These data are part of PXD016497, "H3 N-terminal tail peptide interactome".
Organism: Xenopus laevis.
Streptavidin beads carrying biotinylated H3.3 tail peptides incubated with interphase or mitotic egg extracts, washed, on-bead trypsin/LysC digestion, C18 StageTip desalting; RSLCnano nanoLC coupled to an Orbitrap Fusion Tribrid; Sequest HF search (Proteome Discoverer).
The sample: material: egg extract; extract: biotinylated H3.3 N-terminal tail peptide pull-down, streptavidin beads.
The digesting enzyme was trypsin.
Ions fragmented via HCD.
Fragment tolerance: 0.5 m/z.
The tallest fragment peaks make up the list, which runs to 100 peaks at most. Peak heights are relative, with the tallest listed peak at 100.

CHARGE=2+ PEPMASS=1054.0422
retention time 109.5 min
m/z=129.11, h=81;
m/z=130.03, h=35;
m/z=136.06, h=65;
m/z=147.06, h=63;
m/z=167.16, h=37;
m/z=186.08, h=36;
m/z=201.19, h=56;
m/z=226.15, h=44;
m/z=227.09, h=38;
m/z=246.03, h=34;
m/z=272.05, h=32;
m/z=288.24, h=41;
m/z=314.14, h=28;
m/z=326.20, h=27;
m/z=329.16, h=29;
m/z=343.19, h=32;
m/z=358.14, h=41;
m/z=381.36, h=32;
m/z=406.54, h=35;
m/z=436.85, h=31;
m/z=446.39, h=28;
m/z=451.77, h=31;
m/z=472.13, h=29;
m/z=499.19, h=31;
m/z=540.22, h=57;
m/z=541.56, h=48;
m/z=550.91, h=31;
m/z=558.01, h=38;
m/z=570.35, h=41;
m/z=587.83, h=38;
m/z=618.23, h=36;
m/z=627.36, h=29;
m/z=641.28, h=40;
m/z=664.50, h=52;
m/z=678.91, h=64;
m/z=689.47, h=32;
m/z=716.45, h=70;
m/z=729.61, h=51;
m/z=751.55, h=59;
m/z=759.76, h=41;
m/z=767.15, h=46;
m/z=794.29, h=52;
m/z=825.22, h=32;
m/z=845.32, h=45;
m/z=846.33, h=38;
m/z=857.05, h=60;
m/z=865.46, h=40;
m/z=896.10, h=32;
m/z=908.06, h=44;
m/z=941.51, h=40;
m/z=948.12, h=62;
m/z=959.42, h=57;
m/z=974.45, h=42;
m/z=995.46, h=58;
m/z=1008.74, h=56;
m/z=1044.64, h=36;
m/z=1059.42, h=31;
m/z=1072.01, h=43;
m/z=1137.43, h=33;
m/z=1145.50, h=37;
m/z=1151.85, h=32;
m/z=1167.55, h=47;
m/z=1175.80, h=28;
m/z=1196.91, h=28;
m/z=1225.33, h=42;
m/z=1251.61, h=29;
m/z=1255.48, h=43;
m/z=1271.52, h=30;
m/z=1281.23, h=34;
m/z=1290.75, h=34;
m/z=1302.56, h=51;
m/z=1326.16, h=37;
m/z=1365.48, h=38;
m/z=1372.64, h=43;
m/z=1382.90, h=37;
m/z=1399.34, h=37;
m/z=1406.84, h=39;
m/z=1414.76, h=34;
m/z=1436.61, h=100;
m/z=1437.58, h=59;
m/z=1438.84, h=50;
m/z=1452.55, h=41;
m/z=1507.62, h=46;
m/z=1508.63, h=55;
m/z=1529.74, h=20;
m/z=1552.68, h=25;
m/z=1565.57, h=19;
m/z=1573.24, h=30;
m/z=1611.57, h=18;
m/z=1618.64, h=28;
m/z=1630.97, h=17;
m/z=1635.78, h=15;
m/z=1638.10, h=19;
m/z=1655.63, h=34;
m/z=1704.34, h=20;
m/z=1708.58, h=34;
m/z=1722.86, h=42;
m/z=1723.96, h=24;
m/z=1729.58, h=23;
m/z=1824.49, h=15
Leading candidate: SLAISQAGELYEEWLELR (confidence 90%)
Formula: C95H147N23O31 | Calculated monoisotopic mass: 2106.0633 Da | Intensity explained: 18% | Cleavages seen: 11 of 17 | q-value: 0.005 | Precursor neutral mass: 2106.070 Da
Marked peaks: 288.24 (y2), 716.45 (y5), 845.32 (y6), 974.45 (y7), 1137.43 (y8), 1436.61 (y11), 1507.62 (y12), 1635.78 (y13), 1722.86 (y14), 201.19 (b2), 272.05 (b3), 472.13 (b5), 1618.64 (y13-NH3), 136.06 (Y immonium), 1437.58 (y11 isotope), 1723.96 (y14 isotope)